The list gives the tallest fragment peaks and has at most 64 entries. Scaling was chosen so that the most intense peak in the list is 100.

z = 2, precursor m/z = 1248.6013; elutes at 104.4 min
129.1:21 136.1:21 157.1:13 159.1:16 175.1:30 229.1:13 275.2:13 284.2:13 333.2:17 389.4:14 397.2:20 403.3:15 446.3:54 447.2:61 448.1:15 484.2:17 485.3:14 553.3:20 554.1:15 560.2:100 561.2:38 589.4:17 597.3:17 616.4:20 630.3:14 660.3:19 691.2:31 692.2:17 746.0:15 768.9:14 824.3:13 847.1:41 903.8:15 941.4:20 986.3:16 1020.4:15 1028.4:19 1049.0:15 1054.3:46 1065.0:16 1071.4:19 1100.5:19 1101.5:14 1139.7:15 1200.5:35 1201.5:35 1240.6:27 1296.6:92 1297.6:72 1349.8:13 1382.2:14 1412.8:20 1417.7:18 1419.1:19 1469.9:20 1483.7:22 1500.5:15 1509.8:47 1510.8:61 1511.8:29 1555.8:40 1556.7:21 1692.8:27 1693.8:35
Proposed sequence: [+27.9949]-FVDGLMIHSGDPVNYYVDTAVR
Match confidence: medium, 75%
Observed mass: 2495.188 Da
Identified fragments: 136.1 (imm. Y), 157.1 (y(1)-H2O), 175.1 (y(1)), 275.2 (b(2)), 446.3 (y(4)), 447.2 (b(4)), 448.1 (b(4) isotope), 560.2 (b(5)), 561.2 (b(5) isotope), 660.3 (y(6)), 691.2 (b(6)), 692.2 (b(6) isotope), 847.1 (y(15)²⁺), 941.4 (b(8)), 986.3 (y(8)), 1028.4 (b(9)), 1054.3 (y(19)²⁺), 1100.5 (y(9)), 1101.5 (y(9) isotope), 1200.5 (b(11)), 1296.6 (y(11)), 1510.8 (b(14)), 1511.8 (b(14) isotope), 1555.8 (y(14)), 1556.7 (y(14) isotope), 1692.8 (y(15)), 1693.8 (y(15) isotope)

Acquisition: The digest was prepared with trypsin. The spectra come from Orbitrap Fusion, and fragmentation was by HCD. The fragment scans are low resolution (about ±0.5 m/z).